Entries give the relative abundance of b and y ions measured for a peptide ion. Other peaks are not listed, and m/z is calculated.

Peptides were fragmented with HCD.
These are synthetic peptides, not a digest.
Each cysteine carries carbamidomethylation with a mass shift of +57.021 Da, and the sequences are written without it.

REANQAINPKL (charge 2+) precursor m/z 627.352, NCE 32
260.1969 <8> (y2);
300.1484 <4> (b5^2+);
335.6670 <8> (b6^2+);
357.2496 <28> (y3);
392.2090 <2> (b7^2+);
471.2310 <2> (b4);
471.2926 <7> (y4);
497.7569 <3> (b9^2+);
599.2896 <7> (b5);
670.3267 <20> (b6);
783.4108 <36> (b7);
897.4537 <100> (b8)

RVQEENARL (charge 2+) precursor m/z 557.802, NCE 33
256.1768 <20> (b2);
384.2354 <40> (b3);
473.2831 <40> (y4);
492.2545 <100> (b8^2+);
513.2780 <80> (b4);
602.3256 <60> (y5);
642.3206 <80> (b5);
731.3682 <20> (y6);
756.3635 <100> (b6);
827.4006 <80> (b7);
859.4268 <80> (y7);
958.4952 <60> (y8)

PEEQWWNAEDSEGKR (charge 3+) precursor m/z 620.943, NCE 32
175.1190 <76> (y1);
227.1026 <73> (b2);
288.6586 <11> (y5^2+);
346.1721 <22> (y6^2+);
356.1452 <50> (b3);
360.2354 <42> (y3);
410.6934 <8> (y7^2+);
446.2120 <23> (y8^2+);
484.2038 <59> (b4);
489.2780 <10> (y4);
503.2334 <10> (y9^2+);
576.3100 <75> (y5);
596.2731 <22> (y10^2+);
670.2831 <79> (b5);
691.3369 <100> (y6);
820.3795 <81> (y7);
856.3624 <9> (b6);
891.4166 <81> (y8);
970.4053 <12> (b7);
1005.4596 <67> (y9);
1191.5389 <9> (y10)